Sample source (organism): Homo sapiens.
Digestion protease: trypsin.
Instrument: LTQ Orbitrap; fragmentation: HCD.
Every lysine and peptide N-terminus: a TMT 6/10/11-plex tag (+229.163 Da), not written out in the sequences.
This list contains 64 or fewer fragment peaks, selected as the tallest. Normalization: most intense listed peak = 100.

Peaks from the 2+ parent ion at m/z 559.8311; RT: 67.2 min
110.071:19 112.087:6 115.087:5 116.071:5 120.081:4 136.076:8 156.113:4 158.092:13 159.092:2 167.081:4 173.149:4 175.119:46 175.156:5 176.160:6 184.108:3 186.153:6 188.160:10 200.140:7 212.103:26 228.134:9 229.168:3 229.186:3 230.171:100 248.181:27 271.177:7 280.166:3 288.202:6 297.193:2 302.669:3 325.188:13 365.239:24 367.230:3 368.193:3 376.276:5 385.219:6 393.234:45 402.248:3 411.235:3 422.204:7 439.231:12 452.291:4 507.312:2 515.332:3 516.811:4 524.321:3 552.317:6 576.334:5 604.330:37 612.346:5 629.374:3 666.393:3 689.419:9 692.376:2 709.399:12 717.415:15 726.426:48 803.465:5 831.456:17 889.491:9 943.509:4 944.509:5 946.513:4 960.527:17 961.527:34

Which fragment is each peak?
175.119 [y1+ +R] | 288.202 [y2+ +L] | 402.248 [y3+ +N] | 515.332 [y4+ +L] | 629.374 [y5+ +N] | 726.426 [y6+ +P] | 393.234 [b1+ +Y] | 604.330 [b3+ +PN] | 717.415 [b4+ +L] | 831.456 [b5+ +N] | 158.092 [y1-NH3+] | 271.177 [y2-NH3+] | 385.219 [y3-NH3+] | 612.346 [y5-NH3+] | 709.399 [y6-NH3+] | 365.239 [a1+] | 576.334 [a3+] | 689.419 [a4+] | 803.465 [a5+] | 184.108 [PN-CO internal] | 200.140 [NL-CO internal] | 212.103 [PN internal] | 228.134 [NL internal] | 325.188 [PNL internal] | 439.231 [PNLN internal] | 552.317 [PNLNL internal] | 112.087 [imm(R-NH3)] | 136.076 [imm(Y)] | 230.171 [intact tag]

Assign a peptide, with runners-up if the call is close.
YPNLNLR (99%)

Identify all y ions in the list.
y1, y2, y3, y4, y5 and y6.

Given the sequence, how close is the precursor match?
Expected m/z 559.8296; deviation +2.6 ppm.